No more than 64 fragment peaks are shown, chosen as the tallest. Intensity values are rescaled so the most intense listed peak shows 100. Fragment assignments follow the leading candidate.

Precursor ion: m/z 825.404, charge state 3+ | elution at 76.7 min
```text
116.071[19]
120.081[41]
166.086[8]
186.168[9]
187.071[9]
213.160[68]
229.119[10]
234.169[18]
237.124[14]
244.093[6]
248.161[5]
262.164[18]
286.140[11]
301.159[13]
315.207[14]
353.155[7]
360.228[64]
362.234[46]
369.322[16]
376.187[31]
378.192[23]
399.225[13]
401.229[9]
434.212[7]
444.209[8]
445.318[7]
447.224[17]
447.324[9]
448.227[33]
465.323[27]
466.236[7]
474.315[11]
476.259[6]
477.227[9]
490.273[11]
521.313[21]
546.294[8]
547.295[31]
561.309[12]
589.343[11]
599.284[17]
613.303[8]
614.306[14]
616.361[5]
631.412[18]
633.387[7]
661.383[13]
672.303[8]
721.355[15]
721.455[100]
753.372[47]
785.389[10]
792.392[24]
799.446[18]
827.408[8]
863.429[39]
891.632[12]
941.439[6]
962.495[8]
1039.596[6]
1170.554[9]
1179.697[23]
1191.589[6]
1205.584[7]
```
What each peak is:
| m/z | ion |
|---|---|
| 116.071 | y2-NH3++ |
| 248.161 | y2 |
| 444.209 | b5 |
| 477.227 | y4 |
| 672.303 | b7 |
| 721.355 | y6 |
| 785.389 | b8 |
| 792.392 | y7 |
| 863.429 | y8 |
| 962.495 | y9 |
| 1170.554 | b11 |
| 1205.584 | y11 |
Likeliest peptide: GTGLDPMIQEQVDQVAAMLNDTK [good]
Modifications: none; Calculated monoisotopic mass: 2473.1829 Da; Backbone bonds with an ion: 11 of 22; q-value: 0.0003; Residues the ladder does not order: G1-D5, P6-M7, Q9-Q11, D13-Q14, M18-L19, N20-D21, T22-K23

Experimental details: Proteolysis: trypsin. Run on Orbitrap Exploris 480.